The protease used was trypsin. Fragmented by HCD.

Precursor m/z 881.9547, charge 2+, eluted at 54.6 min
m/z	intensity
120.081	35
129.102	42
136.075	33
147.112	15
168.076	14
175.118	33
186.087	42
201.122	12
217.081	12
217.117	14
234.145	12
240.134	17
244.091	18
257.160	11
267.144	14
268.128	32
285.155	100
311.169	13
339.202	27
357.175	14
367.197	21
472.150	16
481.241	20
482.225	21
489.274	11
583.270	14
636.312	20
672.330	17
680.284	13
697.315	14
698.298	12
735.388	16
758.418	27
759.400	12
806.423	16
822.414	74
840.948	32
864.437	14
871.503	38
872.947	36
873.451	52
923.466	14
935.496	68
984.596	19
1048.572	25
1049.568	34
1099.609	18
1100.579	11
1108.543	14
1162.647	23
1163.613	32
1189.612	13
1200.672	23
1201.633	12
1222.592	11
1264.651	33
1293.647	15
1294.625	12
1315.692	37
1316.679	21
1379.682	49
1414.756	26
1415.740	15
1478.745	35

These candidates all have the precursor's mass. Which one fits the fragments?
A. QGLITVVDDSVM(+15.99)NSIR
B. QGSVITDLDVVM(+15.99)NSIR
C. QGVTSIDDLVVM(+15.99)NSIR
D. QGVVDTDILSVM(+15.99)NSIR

It is D, QGVVDTDILSVM(+15.99)NSIR. b and y ion matches: 6 for A, 5 for B, 7 for C and 13 for D.

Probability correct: 99%
Matched peaks:
  168.076 b2-18
  175.118 y1
  186.087 b2
  201.122 internal LS
  217.081 internal DT
  257.160 a3
  267.144 b3-18
  268.128 b3-17
  285.155 b3
  367.197 b4-17
  481.241 b5-18
  482.225 b5-17
  489.274 y4
  583.270 b6-17
  636.312 y5
  697.315 b7-18
  698.298 b7-17
  735.388 y6
  758.418 y7-64
  822.414 y7
  871.503 y8-64
  872.947 parent-18^2
  873.451 parent-18^2 M+1
  935.496 y8
  1048.572 y9
  1099.609 y10-64
  1163.613 y10
  1264.651 y11
  1379.682 y12
  1414.756 y13-64
  1478.745 y13